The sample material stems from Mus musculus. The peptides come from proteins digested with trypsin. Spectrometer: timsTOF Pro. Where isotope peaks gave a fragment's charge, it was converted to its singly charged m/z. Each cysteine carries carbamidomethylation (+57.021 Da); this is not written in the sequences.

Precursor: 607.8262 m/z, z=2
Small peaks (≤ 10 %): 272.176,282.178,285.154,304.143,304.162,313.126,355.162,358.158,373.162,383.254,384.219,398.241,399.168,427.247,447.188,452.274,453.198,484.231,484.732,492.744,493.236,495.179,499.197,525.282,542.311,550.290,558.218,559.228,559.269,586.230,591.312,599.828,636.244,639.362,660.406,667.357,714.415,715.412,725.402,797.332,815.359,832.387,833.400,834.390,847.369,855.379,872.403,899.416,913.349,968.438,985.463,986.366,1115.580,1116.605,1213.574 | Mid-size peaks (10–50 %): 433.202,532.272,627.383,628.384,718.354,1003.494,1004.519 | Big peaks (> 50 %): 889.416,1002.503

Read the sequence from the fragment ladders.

The 2+ precursor at m/z 607.8262 corresponds to a neutral mass of 1213.638 Da.

From the C-terminus, the y series, with water plus one proton (19.018) as its origin:
y2 304.162: +285.144 = a gap, perhaps E + R, or V + W
y3 433.202: +129.040 = E
y4 532.272: +99.070 = V
y5 718.354: +186.082 = W
y6 832.387: +114.033 = N
y7 889.416: +57.029 = G
y8 1002.503: +113.087 = L/I
y9 1115.580: +113.077 = L/I
Gap between the last y ion and the whole peptide (MH+): 99.07 = V

The steps fix VLLGNWVE(285.144 Da), where a mass stands for residues that they leave open. Mass does not tell L from I, so L stands for either.

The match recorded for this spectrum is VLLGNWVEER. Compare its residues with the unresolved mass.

ER accounts for the 285.144 gap (calc. 285.144).
Total: 1213.646 Da calculated, 1213.638 Da from the precursor.

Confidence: 99%
Annotation: 285.15 int LGN, 304.16 y(2)+, 358.16 int VEE, 398.24 int LLGN, 433.20 y(3)+, 492.74 y(8)-H2O++, 493.24 y(8)-NH3++, 532.27 y(4)+, 718.35 y(5)+, 815.36 y(6)-NH3+, 832.39 y(6)+, 872.40 y(7)-NH3+, 889.42 y(7)+, 985.46 y(8)-NH3+, 1002.50 y(8)+, 1115.58 y(9)+